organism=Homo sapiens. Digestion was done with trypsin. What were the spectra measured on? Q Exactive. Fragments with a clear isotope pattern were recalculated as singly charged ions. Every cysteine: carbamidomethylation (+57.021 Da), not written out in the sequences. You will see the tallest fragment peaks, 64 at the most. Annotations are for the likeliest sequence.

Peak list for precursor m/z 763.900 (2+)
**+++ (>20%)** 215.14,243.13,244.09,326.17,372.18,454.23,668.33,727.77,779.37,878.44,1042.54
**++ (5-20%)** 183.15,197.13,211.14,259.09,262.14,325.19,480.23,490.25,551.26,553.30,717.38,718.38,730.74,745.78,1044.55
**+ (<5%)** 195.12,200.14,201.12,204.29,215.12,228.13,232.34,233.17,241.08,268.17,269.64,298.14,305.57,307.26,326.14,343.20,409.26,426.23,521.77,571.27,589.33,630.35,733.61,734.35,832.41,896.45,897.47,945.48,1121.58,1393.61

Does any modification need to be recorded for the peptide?
No, nothing to report.

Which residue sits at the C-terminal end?
K, lysine.

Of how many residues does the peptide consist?
Number of residues: 13.

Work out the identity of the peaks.
262.14: y2 +DK
490.25: y4 +DI
589.33: y5 +V
717.38: y6 +Q
832.41: y7 +D
945.48: y8 +L
1042.54: y9 +P
521.77: y9²⁺
243.13: b2 +IE
372.18: b3 +E
215.14: a2
183.15: IP-CO internal
200.14: QV-CO internal
211.14: IP internal
228.13: QV internal
241.08: EE-H2O internal
244.09: DQ internal
259.09: EE internal
326.17: PLD internal
454.23: PLDQ internal
553.30: PLDQV internal
668.33: PLDQVD internal

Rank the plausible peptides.
IEEIPLDQVDIDK
Est. probability: 0.99